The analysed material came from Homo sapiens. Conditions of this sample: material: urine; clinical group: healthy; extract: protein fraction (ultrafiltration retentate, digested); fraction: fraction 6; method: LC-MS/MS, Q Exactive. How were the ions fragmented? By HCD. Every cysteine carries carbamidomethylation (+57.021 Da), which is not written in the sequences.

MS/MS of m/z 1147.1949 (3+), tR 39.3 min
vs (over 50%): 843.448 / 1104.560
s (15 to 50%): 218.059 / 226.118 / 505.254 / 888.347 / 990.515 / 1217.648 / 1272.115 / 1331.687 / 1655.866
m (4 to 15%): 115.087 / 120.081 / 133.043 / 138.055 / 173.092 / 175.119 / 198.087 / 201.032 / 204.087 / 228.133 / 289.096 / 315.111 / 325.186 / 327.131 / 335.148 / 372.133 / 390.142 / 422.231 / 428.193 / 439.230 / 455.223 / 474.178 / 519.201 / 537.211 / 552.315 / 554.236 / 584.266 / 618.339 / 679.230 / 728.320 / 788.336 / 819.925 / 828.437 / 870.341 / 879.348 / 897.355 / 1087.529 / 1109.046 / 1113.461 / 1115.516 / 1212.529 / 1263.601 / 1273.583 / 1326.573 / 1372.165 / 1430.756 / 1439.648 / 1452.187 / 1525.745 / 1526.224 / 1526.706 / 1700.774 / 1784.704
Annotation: y1 +R 175.119, y2 +C 335.148, y4 +GL 505.254, y5 +L 618.339, y7 +PQ 843.448, y7++ 422.231, y8 +F 990.515, y9 +N 1104.560, y10 +I 1217.648, y11 +N 1331.687, y12 +V 1430.756, y14 +PQ 1655.866, y14++ 828.437, y19++ 1109.046, y22++ +PND 1272.115, y24++ +SL 1372.165, y25++ +C 1452.187, b2 +GC 218.059, b3 +A 289.096, b4 +T 390.142, b5 +F 537.211, b8 +CSL 897.355, b16 1784.704, y9-NH3 1087.529, y14-NH3++ 819.925, y22-NH3++ 1263.601, b4-H2O 372.133, b5-H2O 519.201, b6-H2O 679.230, b8-H2O 879.348, int AT 173.092, int PQ 226.118, int QV 228.133, int LPN 325.186, int PND 327.131, int PQVN 439.230, int PNDK 455.223, int PQVNI 552.315, int PNDKE 584.266, immonium F 120.081, immonium C(cam) 133.043
Suggested sequence: GCATFCSLPNDKEGSCPQVNINFPQLGLCR 0.99
Mods: only the fixed ones | Formula: C144H227N43O47S4 | Monoisotopic mass: 3438.5577 Da | Intensity explained: 80% | Protein match: WAP four-disulfide core domain protein 2 (WFDC2, Q14508) | Species: Homo sapiens | Order taken from the database: G1-C2, S7-L8, P9-D11, K12-C16, P17-Q18, P24-Q25, G27-L28